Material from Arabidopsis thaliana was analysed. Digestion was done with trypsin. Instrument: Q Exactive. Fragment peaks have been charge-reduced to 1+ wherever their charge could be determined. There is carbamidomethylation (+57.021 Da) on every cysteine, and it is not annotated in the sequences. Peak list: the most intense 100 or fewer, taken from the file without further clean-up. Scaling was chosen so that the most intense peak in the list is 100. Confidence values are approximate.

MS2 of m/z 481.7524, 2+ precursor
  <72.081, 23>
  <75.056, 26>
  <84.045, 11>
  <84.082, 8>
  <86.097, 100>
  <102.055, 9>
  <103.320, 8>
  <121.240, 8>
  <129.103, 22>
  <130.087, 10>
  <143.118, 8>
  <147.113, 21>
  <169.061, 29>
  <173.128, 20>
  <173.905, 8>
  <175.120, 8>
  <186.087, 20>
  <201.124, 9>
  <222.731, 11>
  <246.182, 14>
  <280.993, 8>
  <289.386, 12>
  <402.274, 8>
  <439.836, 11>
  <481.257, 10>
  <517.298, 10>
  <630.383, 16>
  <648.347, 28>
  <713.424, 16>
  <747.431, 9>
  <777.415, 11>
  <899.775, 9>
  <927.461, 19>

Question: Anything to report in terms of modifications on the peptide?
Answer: Yes: oxidation on M3.

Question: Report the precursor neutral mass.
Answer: 961.490 Da, which is the difference m/z − 1.00728 multiplied by 2.

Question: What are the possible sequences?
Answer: GQM[+15.9949]LDGVVK
Reliability: 99%

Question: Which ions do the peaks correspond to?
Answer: 72.081 (V immonium) | 84.045 (Q-NH3 immonium) | 84.082 (K-NH3 immonium) | 86.097 (L/I immonium) | 129.103 (y1-H2O) | 130.087 (y1-NH3) | 147.113 (y1) | 169.061 (b2-NH3) | 186.087 (b2) | 246.182 (y2) | 402.274 (y4) | 517.298 (y5) | 630.383 (y6) | 713.424 (y7-CH4SO) | 777.415 (y7)